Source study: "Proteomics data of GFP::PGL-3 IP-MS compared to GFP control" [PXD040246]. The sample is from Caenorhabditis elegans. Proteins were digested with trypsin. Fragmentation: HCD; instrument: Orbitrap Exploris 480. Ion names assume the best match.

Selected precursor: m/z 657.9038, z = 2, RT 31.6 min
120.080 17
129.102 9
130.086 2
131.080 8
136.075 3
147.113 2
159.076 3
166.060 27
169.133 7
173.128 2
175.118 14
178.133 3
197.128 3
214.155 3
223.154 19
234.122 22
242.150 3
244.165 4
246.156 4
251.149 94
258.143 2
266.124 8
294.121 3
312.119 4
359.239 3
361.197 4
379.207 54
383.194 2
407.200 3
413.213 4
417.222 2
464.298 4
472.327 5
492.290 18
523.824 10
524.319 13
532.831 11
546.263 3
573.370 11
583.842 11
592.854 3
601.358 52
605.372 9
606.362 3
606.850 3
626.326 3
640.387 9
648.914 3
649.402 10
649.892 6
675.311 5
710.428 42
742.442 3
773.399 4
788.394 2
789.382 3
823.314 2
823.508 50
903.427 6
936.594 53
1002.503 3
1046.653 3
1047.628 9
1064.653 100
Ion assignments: y1 at 175.118 | int QI-CO at 214.155 | a2 at 223.154 | int QI at 242.150 | y2 at 246.156 | b2 at 251.149 | int HQ at 266.124 | y3 at 359.239 | b3-H2O at 361.197 | b3 at 379.207 | a4 at 464.298 | y4 at 472.327 | b4 at 492.290 | y9-H2O++ at 523.824 | y9-NH3++ at 524.319 | y9++ at 532.831 | y5 at 573.370 | y10++ at 601.358 | b5 at 605.372 | y6 at 710.428 | y7 at 823.508 | y8 at 936.594 | y9-NH3 at 1047.628 | y9 at 1064.653
Rank 1: LHQIIHTLLAR (99%)
Calculated monoisotopic mass: 1313.7932 Da
Matched intensity: 73%
Cleavages seen: 10 of 10
Protein: Nuclear Pore complex Protein (npp-9, Q86G90)
Position in protein: 76-86
Neutral mass: 1313.793 Da
Order not fixed by the main ion series: none